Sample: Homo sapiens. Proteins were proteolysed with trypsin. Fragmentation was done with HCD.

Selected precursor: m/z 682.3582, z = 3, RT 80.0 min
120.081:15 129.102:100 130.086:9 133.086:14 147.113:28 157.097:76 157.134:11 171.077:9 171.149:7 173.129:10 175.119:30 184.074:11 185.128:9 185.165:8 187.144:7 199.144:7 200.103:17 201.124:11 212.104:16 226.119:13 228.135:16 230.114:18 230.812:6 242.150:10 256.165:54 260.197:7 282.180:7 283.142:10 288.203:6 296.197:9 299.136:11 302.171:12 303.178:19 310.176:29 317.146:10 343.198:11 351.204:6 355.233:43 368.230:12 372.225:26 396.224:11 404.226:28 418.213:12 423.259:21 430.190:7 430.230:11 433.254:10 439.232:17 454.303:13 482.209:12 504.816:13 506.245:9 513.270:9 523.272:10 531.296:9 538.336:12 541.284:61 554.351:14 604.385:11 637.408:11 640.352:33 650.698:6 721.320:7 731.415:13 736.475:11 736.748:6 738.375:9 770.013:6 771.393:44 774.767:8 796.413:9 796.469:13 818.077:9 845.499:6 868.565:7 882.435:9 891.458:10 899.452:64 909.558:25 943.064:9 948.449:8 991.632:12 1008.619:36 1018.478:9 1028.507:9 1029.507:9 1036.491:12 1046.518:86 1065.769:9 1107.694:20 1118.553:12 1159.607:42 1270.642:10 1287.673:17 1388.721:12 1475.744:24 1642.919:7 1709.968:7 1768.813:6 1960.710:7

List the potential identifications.
1. (+43.01)-LAQTLSTQLFQMVHTQR | 99%

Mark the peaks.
[(175.119, "y1 +R"), (303.178, "y2 +Q"), (404.226, "y3 +T"), (541.284, "y4 +H"), (640.352, "y5 +V"), (771.393, "y6 +M"), (899.452, "y7 +Q"), (1046.518, "y8 +F"), (1159.607, "y9 +L"), (1287.673, "y10 +Q"), (1388.721, "y11 +T"), (1475.744, "y12 +S"), (738.375, "y12²⁺"), (157.097, "b1 +(+43.01)-L"), (228.135, "b2 +A"), (523.272, "y4-H2O"), (1028.507, "y8-H2O"), (1270.642, "y10-NH3"), (439.232, "b4-H2O"), (129.102, "a1"), (173.129, "int. LS-CO"), (200.103, "int. AQ"), (201.124, "int. LS"), (212.104, "int. QT-H2O"), (230.114, "int. QT"), (242.150, "int. QL"), (299.136, "int. STQ-H2O"), (302.171, "int. TLS"), (317.146, "int. STQ"), (343.198, "int. QTL"), (430.230, "int. QTLS"), (506.245, "int. FQMV"), (120.081, "immonium F"), (1029.507, "y8-H2O 13C")]

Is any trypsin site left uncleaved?
None present.

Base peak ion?
That peak, m/z 129.102, is a1: the first residue (L), charge 1+, minus CO.